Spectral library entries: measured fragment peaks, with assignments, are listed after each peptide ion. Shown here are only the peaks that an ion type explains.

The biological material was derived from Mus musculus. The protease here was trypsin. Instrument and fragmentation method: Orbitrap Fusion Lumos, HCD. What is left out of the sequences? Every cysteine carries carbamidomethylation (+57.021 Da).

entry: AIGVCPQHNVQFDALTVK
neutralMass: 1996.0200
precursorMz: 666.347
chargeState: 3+
mass: [120.081, 129.102, 130.086, 133.043, 147.113, 157.133, 185.128, 242.150, 246.182, 347.228, 531.346, 691.358, 748.891, 820.414, 921.491, 1134.594]
RelativeIntensity: [22, 94, 17, 25, 33, 100, 31, 24, 13, 18, 11, 9, 11, 10, 10, 11]
annotation: ["imm F", "y1-H2O+", "y1-NH3+", "imm C(cam)", "y1+", "a2+", "b2+", "b3+", "y2+", "y3+", "y5+", "y12-H2O++", "y13++", "y14-NH3++", "y8+", "y10+"]
ID confidence: very high

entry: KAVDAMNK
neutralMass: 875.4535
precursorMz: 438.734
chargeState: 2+
mass: [129.102, 130.085, 147.112, 183.112, 244.132, 261.155, 357.170, 366.177, 392.195, 430.223, 463.235, 485.273, 578.260, 616.304, 677.328, 748.365]
RelativeIntensity: [100, 18, 21, 13, 13, 32, 13, 19, 14, 11, 19, 11, 20, 14, 30, 50]
annotation: ["y1-H2O+", "y1-NH3+", "y1+", "b2-NH3+", "y2-NH3+", "y2+", "b7-NH3++", "y7-NH3++", "y3+", "p-NH3++", "y4+", "b5+", "y5+", "b6+", "y6+", "y7+"]
ID confidence: very high

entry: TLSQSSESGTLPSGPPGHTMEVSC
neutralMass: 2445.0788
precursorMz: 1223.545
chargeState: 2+
mass: [179.048, 187.143, 215.138, 216.097, 266.080, 284.164, 285.120, 302.168, 303.130, 412.225, 500.237, 859.379, 863.350, 960.428, 978.429, 1017.402, 1073.495, 1096.436, 1114.467, 1171.490, 1258.520, 1337.563, 1338.559, 1355.571, 1356.570, 1468.648, 1469.646, 1626.712, 1627.712, 1713.747]
RelativeIntensity: [5, 23, 15, 11, 10, 5, 5, 5, 8, 4, 5, 6, 10, 10, 6, 12, 8, 6, 37, 24, 8, 11, 13, 77, 100, 9, 14, 8, 15, 7]
annotation: ["y1+", "a2+", "b2+", "internal SQ", "y2+", "b3-H2O+", "internal SQS-H2O", "b3+", "internal SQS", "b4-H2O+", "b5-NH3+", "b9-H2O+", "y7+", "b10-H2O+", "b10+", "y9+", "b11-H2O+", "y10-H2O+", "y10+", "y11+", "y12+", "y13-H2O+", "y13-H2O+ M+1", "y13+", "y13+ M+1", "y14+", "y14+ M+1", "y16+", "y16+ M+1", "y17+"]
ID confidence: very high

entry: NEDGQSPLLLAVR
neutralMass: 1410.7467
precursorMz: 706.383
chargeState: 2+
mass: [175.118, 216.097, 226.081, 227.067, 244.092, 345.224, 458.309, 571.393, 781.533, 823.349, 868.564, 936.436, 1053.637, 1168.669]
RelativeIntensity: [72, 59, 26, 20, 52, 34, 35, 21, 100, 78, 79, 39, 33, 31]
annotation: ["y1+", "a2+", "b2-H2O+", "b2-NH3+", "b2+", "y3+", "y4+", "y5+", "y7+", "b8-H2O+", "y8+", "b9-H2O+", "y10+", "y11+"]
ID confidence: very high